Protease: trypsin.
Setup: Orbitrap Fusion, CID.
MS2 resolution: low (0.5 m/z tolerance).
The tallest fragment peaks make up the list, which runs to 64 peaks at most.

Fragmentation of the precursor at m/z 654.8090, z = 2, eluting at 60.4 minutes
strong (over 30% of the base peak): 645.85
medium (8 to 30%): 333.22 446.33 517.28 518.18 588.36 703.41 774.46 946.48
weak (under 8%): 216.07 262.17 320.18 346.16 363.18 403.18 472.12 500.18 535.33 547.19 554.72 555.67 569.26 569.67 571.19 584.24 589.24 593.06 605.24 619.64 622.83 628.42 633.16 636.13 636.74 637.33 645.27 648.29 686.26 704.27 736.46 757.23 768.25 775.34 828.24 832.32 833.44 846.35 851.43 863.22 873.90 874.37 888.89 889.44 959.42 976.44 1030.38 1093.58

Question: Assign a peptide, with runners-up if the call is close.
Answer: QSFGDADAALASR [near certain]

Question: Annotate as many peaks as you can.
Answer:
262.17	y2
333.22	y3
363.18	b3
446.33	y4
517.28	y5 or b5-H2O
547.19	y11^2+
588.36	y6
645.85	precursor-H2O^2+
703.41	y7
774.46	y8
846.35	b9-NH3
889.44	y9
946.48	y10
959.42	b10-NH3
1030.38	b11-NH3
1093.58	y11

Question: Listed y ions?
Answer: y2, y3, y4, y6, y7, y8, y9, y10 and y11.

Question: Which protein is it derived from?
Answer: Adenylosuccinate lyase (AB1Y20_004926, A0AB34IXG3), residues 104 to 116.

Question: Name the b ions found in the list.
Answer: b3.

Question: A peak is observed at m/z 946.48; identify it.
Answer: It is y10 at m/z 946.48: the last 10 residues (GDADAALASR), charge 1+.